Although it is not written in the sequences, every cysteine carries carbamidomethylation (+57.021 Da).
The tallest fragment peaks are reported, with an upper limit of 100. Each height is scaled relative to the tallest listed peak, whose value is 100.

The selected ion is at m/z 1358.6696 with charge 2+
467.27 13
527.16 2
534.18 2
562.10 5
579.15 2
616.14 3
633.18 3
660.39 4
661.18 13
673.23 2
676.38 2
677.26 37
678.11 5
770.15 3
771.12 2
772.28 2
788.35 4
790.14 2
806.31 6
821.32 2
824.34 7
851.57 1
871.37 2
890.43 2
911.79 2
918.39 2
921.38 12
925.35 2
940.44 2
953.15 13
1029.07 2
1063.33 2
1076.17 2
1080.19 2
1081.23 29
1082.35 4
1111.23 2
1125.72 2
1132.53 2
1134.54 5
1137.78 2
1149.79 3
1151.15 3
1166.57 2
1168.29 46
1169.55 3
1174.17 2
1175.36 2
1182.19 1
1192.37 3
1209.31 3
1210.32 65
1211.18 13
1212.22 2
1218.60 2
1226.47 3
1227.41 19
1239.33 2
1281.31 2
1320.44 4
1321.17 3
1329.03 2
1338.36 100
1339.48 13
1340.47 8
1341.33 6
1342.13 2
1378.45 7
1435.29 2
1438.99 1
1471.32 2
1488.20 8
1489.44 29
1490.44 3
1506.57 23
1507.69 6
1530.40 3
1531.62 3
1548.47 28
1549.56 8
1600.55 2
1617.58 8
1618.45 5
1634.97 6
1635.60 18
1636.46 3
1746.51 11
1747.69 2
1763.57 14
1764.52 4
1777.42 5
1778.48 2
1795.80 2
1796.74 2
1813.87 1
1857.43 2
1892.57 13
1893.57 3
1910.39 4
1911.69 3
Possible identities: {"YVWLVYEQEQPLSCDEPILSNK[Label:13C(6)]": "confident, 99%"}
Mods: a heavy SILAC label on K22
Molecular formula: C117[13C]6H184N28O39S
Backbone bonds with an ion: 12 of 21
Species: Mus musculus
Measured neutral mass: 2715.325 Da
Fragment matches: 467.27 is y4, 677.26 is y6 +PI, 921.38 is y8 +DE, 1168.29 is y10 +SC, 1281.31 is y11 +L, 1378.45 is y12 +P, 1506.57 is y13 +Q, 1763.57 is y15 +QE, 1134.54 is y19^2, 1227.41 is y20^2 +W, 661.18 is b5, 824.34 is b6 +Y, 953.15 is b7 +E, 1210.32 is b9 +QE, 1338.36 is b10 +Q, 1435.29 is b11 +P, 1548.47 is b12 +L, 788.35 is y7-H2O, 1489.44 is y13-NH3, 1746.51 is y15-NH3, 1192.37 is b9-H2O, 1320.44 is b10-H2O, 1530.40 is b12-H2O, 1531.62 is b12-NH3, 534.18 is a4, 633.18 is a5, 1081.23 is y9 or b8, 1635.60 is y14 or b13, 1892.57 is y16 or b15-H2O, 678.11 is y6 M+1, 1211.18 is b9 M+1, 1339.48 is b10 M+1, 1490.44 is y13-NH3 M+1, 1507.69 is y13 M+1, 1549.56 is b12 M+1, 1747.69 is y15-NH3 M+1, 1764.52 is y15 M+1

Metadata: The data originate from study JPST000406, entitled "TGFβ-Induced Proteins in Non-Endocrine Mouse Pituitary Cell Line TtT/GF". This sample is of Mus musculus origin. Sample details: strain: TtT/GF; material: cultured cells; silac mix: vehicle (light) and SB431542 TGFβ receptor I inhibitor (heavy); fraction: fraction 2. Digestion: trypsin. Measurements were performed with LTQ Orbitrap as the instrument. Fragments were measured at unit resolution, so match them within 0.5 m/z.